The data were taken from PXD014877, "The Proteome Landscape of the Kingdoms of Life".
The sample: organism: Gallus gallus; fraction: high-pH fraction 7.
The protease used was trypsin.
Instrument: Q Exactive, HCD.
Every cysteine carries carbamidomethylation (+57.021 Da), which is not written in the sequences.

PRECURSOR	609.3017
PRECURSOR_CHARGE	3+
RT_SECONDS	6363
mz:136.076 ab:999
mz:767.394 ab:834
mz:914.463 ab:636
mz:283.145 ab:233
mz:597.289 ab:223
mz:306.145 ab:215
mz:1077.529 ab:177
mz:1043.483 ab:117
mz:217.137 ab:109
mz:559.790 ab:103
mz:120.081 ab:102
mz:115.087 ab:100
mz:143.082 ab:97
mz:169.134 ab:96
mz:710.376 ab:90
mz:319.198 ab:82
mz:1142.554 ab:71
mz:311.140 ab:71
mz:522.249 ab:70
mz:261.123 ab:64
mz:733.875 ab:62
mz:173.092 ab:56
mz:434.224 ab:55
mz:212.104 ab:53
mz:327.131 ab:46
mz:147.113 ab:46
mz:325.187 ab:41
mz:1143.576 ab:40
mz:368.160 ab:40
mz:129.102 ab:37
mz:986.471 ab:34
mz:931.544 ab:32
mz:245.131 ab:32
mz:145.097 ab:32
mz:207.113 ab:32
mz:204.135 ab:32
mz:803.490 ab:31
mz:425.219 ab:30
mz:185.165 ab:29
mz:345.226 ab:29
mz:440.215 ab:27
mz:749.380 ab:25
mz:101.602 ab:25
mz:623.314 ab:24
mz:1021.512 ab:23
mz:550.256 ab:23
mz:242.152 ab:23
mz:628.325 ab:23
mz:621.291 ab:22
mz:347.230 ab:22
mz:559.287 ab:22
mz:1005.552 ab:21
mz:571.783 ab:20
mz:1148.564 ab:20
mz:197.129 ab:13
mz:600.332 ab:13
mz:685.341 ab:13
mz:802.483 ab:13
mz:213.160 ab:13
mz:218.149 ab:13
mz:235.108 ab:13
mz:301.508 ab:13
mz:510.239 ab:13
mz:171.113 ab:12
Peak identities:
  136.076 immonium Y
  1043.483 y9
  217.137 a2
  1142.554 y10
  522.249 y9²⁺
  733.875 y13²⁺
  327.131 internal DPN
  325.187 internal PNI
  986.471 y8
  245.131 b2
  345.226 y3
  440.215 internal DPNI
  623.314 y5
  628.325 y11²⁺
  571.783 y10²⁺
  685.341 y12²⁺
Leading candidate: IMDPNIVGPEHYDVAR - firm, 99%
Modifications: none | Monoisotopic mass: 1824.8829 Da | Mass error: +0.2 ppm | Backbone bonds with an ion: 9 of 15 | Neutral mass: 1824.883 Da